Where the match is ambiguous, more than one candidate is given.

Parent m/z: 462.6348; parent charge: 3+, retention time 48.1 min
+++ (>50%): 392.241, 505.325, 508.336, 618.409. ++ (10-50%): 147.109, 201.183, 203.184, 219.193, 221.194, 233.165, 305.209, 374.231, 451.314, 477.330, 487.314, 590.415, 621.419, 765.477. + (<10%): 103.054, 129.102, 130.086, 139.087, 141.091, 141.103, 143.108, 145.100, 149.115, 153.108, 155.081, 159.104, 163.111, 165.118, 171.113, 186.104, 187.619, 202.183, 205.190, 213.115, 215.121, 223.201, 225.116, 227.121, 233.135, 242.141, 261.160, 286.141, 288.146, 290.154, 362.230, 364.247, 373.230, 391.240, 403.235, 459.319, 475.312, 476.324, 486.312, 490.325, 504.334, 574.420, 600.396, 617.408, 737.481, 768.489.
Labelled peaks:
505.325 b2
508.336 y2
618.409 b3
392.241 b1
487.314 b2-H2O
477.330 a2
590.415 a3
621.419 y3
765.477 b4
233.165 int LF-CO
451.314 y1
305.209 cleaved tag
737.481 a4
768.489 y4
364.247 a1
600.396 b3-H2O
261.160 int LF
171.113 int LG
490.325 y2-H2O
Call: (itraq8)-SILFLGK(itraq8)
Match confidence: 0.50
Other possibilities: (itraq8)-SIIFLGK(itraq8) - 0.50
Leucine and isoleucine cannot be told apart here.
Neutral mass: 1384.883 Da

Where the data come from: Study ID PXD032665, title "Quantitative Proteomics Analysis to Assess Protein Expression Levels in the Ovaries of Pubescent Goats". Derived from Capra hircus. Cleaved with trypsin. Instrument of acquisition: Q Exactive HF.